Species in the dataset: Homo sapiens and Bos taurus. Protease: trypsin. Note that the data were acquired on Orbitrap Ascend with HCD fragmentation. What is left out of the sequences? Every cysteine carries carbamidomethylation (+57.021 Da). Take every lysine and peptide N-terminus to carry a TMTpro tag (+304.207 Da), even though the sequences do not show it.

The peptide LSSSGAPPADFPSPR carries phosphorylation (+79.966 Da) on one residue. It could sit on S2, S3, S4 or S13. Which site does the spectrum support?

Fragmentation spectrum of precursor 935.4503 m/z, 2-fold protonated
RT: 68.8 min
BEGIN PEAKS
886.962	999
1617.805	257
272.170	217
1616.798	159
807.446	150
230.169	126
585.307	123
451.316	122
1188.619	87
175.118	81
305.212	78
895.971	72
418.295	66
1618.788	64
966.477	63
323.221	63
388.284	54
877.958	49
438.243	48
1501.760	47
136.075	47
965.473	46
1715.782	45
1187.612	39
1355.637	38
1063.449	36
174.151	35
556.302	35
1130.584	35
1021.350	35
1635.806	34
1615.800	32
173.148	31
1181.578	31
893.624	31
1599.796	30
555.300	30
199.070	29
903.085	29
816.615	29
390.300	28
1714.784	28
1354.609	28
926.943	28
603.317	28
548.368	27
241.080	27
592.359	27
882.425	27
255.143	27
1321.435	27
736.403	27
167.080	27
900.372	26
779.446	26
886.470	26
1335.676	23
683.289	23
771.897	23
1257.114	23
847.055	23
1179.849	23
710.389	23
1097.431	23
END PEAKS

Modification site S13, peptide LSSSGAPPADFPS[Phospho]PR. b6+ at 807.446, y9+ at 1063.449 and b10+ at 1187.612 can be explained by S13 but not by S4. b6+ at 807.446, y9+ at 1063.449 and b10+ at 1187.612 can be explained by S13 but not by S3. b6+ at 807.446, y9+ at 1063.449 and b10+ at 1187.612 can be explained by S13 but not by S2.

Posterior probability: 99%
Peak assignments: 175.118: y1+; 272.170: y2+; 683.289: y5+; 1063.449: y9+; 418.295: b1+; 592.359: b3+; 736.403: b5+; 807.446: b6+; 1187.612: b10+; 255.143: y2-NH3+; 438.243: y4-H3PO4+; 585.307: y5-H3PO4+; 965.473: y9-H3PO4+; 1354.609: y14-H3PO4+; 390.300: a1+; 779.446: a6+; 886.470: prec-H3PO4++; 926.943: prec-NH3++; 305.212: intact tag